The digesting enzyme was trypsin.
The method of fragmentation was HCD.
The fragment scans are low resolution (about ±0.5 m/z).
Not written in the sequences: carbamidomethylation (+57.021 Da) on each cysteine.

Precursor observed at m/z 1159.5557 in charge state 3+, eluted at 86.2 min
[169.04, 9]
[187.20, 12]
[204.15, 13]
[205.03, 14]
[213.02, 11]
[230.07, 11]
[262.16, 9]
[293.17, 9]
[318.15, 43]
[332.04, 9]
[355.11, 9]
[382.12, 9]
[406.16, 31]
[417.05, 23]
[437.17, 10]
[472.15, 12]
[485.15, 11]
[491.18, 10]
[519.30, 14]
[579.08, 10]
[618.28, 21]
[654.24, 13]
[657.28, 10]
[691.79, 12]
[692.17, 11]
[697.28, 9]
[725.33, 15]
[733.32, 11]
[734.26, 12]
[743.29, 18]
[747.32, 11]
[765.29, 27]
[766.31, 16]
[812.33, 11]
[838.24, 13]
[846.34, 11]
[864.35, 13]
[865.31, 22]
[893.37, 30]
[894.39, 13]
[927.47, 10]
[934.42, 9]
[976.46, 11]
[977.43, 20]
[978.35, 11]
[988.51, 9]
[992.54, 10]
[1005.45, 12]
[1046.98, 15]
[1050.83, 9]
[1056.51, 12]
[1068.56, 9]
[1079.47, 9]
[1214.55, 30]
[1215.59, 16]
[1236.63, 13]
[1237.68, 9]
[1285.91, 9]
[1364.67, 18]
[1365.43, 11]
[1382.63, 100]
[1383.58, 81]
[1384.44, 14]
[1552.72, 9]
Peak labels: y2 = 262.16, y4 = 406.16, y5 = 519.30, y6 = 618.28, y7 = 733.32, y8 = 893.37, y9 = 1056.51, y11 = 1214.55, y13 = 1382.63, y13++ = 691.79, y15 = 1552.72, y25++ = 1285.91, b2 = 205.03, b3 = 318.15, y21-H2O++ = 1068.56, b9-NH3 = 1005.45, y8 iso1 = 894.39, y11 iso1 = 1215.59, y13 iso1 = 1383.58
Potential peptides:
* GFIVFNNDDSTLSATLQTGLPAGTYCDVISGDK (90%)
Formula: C151H234N38O54S; Calculated monoisotopic mass: 3475.6453 Da; Explained intensity: 46%; Cleavages seen: 13 of 32; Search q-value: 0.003; Neutral mass: 3475.645 Da